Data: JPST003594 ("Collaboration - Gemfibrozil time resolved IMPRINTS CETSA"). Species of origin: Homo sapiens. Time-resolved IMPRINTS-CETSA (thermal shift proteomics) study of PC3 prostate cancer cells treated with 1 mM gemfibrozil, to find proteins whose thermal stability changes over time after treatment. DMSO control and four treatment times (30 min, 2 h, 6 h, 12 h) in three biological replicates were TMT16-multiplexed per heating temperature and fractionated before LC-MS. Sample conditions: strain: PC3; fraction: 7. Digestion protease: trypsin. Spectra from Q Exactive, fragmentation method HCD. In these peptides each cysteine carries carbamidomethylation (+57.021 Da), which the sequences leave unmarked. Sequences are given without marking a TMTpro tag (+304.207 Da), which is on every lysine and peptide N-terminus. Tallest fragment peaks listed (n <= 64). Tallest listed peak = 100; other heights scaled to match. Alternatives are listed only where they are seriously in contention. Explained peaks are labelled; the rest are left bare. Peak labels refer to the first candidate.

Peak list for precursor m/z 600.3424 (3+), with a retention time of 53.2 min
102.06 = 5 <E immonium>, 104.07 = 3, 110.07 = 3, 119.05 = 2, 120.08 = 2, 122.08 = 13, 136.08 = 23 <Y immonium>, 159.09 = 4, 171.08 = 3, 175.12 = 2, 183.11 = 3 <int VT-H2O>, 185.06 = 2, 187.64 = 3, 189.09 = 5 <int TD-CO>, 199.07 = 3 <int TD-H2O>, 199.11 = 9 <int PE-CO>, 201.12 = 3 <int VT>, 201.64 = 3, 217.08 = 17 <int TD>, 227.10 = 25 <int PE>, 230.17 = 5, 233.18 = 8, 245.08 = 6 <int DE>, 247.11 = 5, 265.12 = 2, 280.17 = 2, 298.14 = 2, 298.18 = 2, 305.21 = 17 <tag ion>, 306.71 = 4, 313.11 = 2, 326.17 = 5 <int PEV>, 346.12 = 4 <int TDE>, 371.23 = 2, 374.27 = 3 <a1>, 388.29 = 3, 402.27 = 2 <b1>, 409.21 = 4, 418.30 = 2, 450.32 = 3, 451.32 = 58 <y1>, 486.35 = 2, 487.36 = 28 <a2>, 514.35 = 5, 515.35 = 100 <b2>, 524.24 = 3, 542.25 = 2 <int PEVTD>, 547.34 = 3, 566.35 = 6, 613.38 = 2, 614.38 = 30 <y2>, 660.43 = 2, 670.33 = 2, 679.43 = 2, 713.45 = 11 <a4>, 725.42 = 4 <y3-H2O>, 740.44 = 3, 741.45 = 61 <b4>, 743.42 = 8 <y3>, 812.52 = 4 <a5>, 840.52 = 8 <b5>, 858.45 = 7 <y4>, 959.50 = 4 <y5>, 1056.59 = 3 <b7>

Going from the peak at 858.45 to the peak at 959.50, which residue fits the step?
gap=101.05; residue=threonine (T); residue mass=101.05

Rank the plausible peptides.
1) PLPEVTDEYK - almost certain, 99%

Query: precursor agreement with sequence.
That is an error of +2.4 ppm, since the calculated m/z is 600.3409.

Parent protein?
Lupus La protein (SSB, P05455), residues 96 to 105.

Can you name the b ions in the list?
b1, b2, b4, b5 and b7.